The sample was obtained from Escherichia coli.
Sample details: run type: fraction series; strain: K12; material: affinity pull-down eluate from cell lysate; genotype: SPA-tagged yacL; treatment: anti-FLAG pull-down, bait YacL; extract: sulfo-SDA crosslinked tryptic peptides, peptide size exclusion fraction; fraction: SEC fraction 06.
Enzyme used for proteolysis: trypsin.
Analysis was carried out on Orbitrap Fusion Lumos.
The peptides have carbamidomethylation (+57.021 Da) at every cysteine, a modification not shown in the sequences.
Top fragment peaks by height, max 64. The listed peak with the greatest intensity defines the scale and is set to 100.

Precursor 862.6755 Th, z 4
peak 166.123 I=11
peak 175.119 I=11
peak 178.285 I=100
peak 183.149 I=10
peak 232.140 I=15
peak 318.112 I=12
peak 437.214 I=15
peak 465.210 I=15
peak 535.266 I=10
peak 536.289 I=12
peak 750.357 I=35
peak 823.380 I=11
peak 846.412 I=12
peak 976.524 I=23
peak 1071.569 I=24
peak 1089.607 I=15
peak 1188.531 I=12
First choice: MADLLDATHGYQLTDVAEEADVLLLNTCSIR (confidence 90%)
Modifications: only the fixed ones
Precursor mass error: +0.9 ppm
Intensity explained: 41%
Backbone bonds with an ion: 8 of 30
Protein: tRNA-2-methylthio-N(6)-dimethylallyladenosine synthase (miaB, P0AEI3)
Taxon: Escherichia coli
Precursor neutral mass: 3446.673 Da
Order not fixed by the main ion series: M1-D3, L4-Y11, Q12-D15, V16-V22, N26-T27, C28-I30
Peaks accounted for:
- y1 +R, 175.119
- y4 +CSI, 535.266
- y6 +NT, 750.357
- y8 +LL, 976.524
- y9 +L, 1089.607
- b3 +MAD, 318.112
- b11, 1188.531
- b15++, 823.380
- y7-NH3, 846.412